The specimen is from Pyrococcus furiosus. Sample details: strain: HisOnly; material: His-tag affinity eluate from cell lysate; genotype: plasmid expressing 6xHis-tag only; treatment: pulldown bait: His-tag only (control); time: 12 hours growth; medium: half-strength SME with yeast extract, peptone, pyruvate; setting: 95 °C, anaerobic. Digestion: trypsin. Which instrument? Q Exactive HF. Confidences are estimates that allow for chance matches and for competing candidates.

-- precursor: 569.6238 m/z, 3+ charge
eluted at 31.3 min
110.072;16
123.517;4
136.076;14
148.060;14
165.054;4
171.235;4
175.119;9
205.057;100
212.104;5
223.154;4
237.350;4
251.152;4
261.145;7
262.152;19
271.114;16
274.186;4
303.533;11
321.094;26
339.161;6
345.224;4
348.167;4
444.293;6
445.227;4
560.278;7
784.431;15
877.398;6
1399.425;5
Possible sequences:
  HIGHYSIDPNEVIGR [very high]
Chemical formula: C75H115N23O23
Mass error: -2.4 ppm
Share of listed intensity explained: 27%
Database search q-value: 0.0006
Taxon: Pyrococcus furiosus
Precursor neutral mass: 1705.850 Da
Residues the ladder does not order: H1-I2, G3-H4, Y5-S6, I7-D8, P9-E11, I13-G14
Fragment assignments: 175.119 is y1 +R | 345.224 is y3 +IG | 444.293 is y4 +V | 784.431 is y7 +PNE | 251.152 is b2 +HI | 445.227 is b4 +GH | 348.167 is b6²⁺ +YS | 339.161 is b6-H2O²⁺ | 223.154 is a2 | 110.072 is imm(H) | 136.076 is imm(Y)